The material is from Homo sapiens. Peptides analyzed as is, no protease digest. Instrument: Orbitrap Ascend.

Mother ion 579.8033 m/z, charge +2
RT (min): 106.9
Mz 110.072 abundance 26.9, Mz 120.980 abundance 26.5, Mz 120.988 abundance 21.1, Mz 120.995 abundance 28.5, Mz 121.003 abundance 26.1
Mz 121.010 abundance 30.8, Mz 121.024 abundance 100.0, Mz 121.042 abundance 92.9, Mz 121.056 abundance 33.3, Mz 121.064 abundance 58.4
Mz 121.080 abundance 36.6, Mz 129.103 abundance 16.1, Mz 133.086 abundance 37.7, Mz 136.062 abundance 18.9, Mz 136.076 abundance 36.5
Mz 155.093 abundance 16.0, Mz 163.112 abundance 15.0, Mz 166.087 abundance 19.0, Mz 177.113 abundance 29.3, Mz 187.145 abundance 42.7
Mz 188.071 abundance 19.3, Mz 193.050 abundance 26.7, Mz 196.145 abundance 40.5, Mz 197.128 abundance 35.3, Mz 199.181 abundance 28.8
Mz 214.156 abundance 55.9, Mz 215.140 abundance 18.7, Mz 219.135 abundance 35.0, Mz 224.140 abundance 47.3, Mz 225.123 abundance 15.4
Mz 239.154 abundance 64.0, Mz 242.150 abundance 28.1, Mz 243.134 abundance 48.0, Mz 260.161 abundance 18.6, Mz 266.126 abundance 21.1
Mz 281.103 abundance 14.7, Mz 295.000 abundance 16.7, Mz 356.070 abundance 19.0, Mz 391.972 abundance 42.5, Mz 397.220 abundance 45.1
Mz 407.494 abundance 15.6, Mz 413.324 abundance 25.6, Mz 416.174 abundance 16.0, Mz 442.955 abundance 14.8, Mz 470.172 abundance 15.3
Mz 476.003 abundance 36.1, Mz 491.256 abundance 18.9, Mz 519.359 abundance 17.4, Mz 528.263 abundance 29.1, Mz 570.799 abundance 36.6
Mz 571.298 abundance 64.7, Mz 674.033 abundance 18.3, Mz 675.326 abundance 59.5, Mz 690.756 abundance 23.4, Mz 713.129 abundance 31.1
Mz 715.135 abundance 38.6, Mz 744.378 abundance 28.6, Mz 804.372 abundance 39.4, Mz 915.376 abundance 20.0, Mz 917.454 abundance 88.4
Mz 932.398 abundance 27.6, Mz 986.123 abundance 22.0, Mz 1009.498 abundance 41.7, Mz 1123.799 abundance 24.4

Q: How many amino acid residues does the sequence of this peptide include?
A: Residue count: 9.

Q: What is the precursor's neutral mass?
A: By the relation M = (m/z − 1.00728) × 2, M is 1157.592 Da.

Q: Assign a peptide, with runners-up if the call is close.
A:
1) QLLEFMHQL [0.99]

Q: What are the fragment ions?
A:
260.161	y2+
397.220	y3+
528.263	y4+
675.326	y5+
804.372	y6+
917.454	y7+
242.150	b2+
243.134	y2-NH3+
224.140	b2-H2O+
225.123	b2-NH3+
744.378	b6-H2O+
1009.498	b8-H2O+
214.156	a2+
570.799	prec-H2O++
416.174	int FMH
110.072	immonium H